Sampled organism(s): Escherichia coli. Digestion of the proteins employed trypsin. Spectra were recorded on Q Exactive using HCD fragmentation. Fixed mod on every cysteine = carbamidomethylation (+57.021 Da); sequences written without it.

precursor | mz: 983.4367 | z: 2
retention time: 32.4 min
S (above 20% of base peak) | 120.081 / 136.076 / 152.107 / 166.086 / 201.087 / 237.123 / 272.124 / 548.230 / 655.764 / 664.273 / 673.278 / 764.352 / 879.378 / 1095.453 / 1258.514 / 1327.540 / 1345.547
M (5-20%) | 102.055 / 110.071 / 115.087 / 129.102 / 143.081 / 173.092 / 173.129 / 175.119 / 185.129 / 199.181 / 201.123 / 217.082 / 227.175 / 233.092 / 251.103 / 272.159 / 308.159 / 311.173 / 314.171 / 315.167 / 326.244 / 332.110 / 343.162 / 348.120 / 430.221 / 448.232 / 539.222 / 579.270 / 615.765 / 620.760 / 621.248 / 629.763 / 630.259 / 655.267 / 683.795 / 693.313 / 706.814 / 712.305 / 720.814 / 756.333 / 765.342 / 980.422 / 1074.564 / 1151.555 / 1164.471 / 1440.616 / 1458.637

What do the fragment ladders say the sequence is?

Since the precursor at m/z 983.4367 has charge 2+, its neutral mass is 1964.859 Da.

Start at 19.018 (water plus a proton) and follow the y series from the C-terminus:
y1 166.086: +147.068 = F
y2 237.123: +71.037 = A
y3 308.159: +71.036 = A
Taking the last y ion from MH+ leaves 1657.71 = a gap (residues unknown)

b ladder from the N-terminus, baseline proton = 1.007:
b(n) 311.173: +310.166 = a gap (residues unknown)
b(n) 448.232: +137.059 = H
b(n) 579.270: +131.038 = M
b(n) 693.313: +114.043 = N
b(n) 764.352: +71.039 = A
b(n) 879.378: +115.026 = D
b(n) 980.422: +101.044 = T
b(n) 1095.453: +115.031 = D
b(n) 1258.514: +163.061 = Y
b(n) 1345.547: +87.033 = S
b(n) 1458.637: +113.090 = L/I

b 1458.637 plus y 308.159 differs from the neutral mass plus two protons by 200.08 = a gap that could be A + E

So far the sequence reads {310.166}HMNADTDYSL{200.08}AAF, with masses in place of the unread parts. Mass does not tell L from I, so L stands for either.

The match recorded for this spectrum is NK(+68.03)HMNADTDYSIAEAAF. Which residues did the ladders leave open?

310.166 = NK(+68.03) (calculated 310.164)
200.08 = AE (calculated 200.080)
Calculated mass 1964.857 Da; observed 1964.859 Da.

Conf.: probable
Peaks accounted for: imm(Y) (136.08), b11-H2O++ (664.27), AE internal (201.09), AEA internal (272.12), b11-H2O (1327.54), b11++ (673.28), b9++ (548.23), b9 (1095.45), y1 (166.09), b11 (1345.55), y2 (237.12), imm(F) (120.08), b10 (1258.51), b7 (879.38), b6 (764.35), b13++ (765.34), b4 (579.27), SI internal (201.12), b5 (693.31), AEAA internal (343.16), b12-H2O++ (720.81), b8 (980.42), AA internal (143.08), IA internal (185.13), imm(H) (110.07), b3 (448.23), b10++ (629.76), YS internal (251.10), AE-CO internal (173.09), SI-CO internal (173.13), b12-H2O (1440.62), b3-H2O (430.22), IAE internal (314.17), b2 (311.17), YS-H2O internal (233.09), b9-H2O++ (539.22), AA-CO internal (115.09), b12 (1458.64), b13-H2O++ (756.33), imm(E) (102.06), SIA internal (272.16), b10-NH3++ (621.25), y3 (308.16), b10-H2O++ (620.76), DT internal (217.08), DTD internal (332.11)